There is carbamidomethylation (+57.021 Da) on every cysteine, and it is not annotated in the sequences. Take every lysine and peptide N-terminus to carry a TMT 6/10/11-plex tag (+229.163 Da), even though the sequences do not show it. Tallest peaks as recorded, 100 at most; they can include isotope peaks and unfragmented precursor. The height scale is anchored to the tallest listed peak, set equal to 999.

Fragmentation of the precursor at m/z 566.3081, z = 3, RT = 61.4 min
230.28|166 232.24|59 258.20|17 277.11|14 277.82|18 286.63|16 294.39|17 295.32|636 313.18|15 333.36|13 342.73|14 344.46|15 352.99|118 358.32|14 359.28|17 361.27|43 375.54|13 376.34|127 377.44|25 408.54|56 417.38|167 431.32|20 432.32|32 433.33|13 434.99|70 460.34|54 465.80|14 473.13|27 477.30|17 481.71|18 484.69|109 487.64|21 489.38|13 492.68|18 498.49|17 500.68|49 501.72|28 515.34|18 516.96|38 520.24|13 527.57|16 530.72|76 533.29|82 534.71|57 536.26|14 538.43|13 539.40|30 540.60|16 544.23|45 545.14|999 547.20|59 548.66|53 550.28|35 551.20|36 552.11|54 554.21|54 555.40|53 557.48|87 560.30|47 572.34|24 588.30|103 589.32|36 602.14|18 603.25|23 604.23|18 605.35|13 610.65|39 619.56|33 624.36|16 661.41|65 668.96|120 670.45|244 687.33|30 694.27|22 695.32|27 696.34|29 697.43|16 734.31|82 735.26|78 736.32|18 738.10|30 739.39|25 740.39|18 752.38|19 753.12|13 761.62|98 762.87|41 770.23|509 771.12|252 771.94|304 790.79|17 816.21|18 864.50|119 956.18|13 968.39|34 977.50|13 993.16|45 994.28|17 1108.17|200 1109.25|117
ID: MVQFEEN(+0.98)GRK
Est. probability: 0.90
Mods: deamidation on N7
Calculated monoisotopic mass: 1695.9020 Da
Protein: T-complex protein 1 subunit gamma (CCT3, P49368)
Location: 182-191
Fragment matches: 376.34 y1+, 295.32 y3++, 352.99 y4++, 417.38 y5++, 668.96 y9++, 361.27 b1+, 460.34 b2+, 588.30 b3+, 864.50 b5+, 661.41 b9++, 687.33 y4-NH3+, 377.44 y1+ isotope

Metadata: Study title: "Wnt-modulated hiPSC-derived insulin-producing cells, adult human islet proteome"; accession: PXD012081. The biological source of the sample is Homo sapiens. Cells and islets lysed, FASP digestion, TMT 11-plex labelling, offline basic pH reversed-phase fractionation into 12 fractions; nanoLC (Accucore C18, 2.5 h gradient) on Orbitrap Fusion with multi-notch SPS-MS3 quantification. Sample conditions: run type: fraction series; material: hiPSC-derived pancreatic endocrine cells and adult pancreatic islets (mixed in TMT pool); extract: basic pH reversed-phase peptide fraction. The digestion used trypsin. Fragmentation by CID; spectra measured on Orbitrap Fusion. Fragment masses are of low resolution, good to about 0.5 m/z.